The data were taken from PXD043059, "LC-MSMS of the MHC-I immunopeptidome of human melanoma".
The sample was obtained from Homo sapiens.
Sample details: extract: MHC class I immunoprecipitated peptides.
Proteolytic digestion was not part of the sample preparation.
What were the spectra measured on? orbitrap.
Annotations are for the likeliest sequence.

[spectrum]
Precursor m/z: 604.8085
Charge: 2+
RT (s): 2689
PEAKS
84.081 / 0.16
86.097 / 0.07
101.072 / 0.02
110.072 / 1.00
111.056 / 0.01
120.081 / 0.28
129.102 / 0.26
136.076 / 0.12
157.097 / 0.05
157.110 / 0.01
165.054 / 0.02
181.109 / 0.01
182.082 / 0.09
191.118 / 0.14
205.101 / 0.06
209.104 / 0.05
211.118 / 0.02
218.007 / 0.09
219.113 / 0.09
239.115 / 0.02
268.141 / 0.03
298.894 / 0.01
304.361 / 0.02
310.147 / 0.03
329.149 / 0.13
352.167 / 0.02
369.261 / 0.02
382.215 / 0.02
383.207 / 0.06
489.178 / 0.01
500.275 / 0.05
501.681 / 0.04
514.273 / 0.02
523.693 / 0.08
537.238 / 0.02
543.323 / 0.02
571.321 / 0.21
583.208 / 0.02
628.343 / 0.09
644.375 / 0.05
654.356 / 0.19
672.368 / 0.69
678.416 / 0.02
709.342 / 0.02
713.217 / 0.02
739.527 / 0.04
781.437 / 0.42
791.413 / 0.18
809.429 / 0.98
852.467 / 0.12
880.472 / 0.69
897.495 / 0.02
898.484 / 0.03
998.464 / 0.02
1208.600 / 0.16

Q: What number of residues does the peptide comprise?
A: Number of residues: 10.

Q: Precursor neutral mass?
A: The expression (m/z − 1.00728) × 2 evaluates to 1207.602 Da.

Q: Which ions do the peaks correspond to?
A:
| m/z | ion |
|---|---|
| 110.072 | immonium H |
| 809.429 | b7 |
| 672.368 | b6 |
| 880.472 | b8 |
| 781.437 | a7 |
| 120.081 | immonium F |
| 571.321 | b5 |
| 654.356 | b6-H2O |
| 791.413 | b7-H2O |
| 191.118 | AF-CO internal |
| 329.149 | y2 |
| 852.467 | a8 |
| 136.076 | immonium Y |
| 219.113 | AF internal |
| 182.082 | y1 |
| 86.097 | immonium L/I |
| 644.375 | a6 |
| 209.104 | HA internal |
| 514.273 | b9 2+ |
| 543.323 | a5 |
| 211.118 | b2-NH3 |
| 239.115 | TH internal |
| 537.238 | y4 |
| 181.109 | HA-CO internal |

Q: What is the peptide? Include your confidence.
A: RAITETHAFY - very high

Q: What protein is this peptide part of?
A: E3 ubiquitin-protein ligase MYLIP (MYLIP, Q8WY64), residues 266 to 275.